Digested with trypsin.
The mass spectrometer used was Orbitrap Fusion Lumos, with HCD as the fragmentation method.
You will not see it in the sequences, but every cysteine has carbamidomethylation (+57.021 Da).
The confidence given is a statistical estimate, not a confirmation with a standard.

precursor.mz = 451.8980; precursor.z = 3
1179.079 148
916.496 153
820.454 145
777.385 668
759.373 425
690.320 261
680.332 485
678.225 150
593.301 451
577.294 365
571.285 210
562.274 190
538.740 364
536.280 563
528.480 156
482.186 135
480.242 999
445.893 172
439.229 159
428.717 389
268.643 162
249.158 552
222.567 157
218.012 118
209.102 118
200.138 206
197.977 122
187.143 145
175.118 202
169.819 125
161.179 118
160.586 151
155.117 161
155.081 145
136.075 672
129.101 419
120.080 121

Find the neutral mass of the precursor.
1352.672 Da. Working: subtract the proton mass 1.00728 from the m/z, then multiply by 3.

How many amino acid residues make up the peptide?
12 residues long.

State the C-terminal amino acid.
Arginine, written R.

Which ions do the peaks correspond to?
175.118	y1 +R
439.229	y3 +TY
536.280	y4 +P
268.643	y4^2
593.301	y5 +G
680.332	y6 +S
777.385	y7 +P
480.242	b4
577.294	b5 +P
759.373	y7-H2O
428.717	y8-H2O^2
445.893	parent-H2O^3
155.081	internal-GP
136.075	imm(Y)

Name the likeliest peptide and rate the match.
{"KSTYPPSGPTYR": "99%"}

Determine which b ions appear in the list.
b4 and b5.

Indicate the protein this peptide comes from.
Acid ceramidase (ASAH1, Q13510), residues 33 to 44.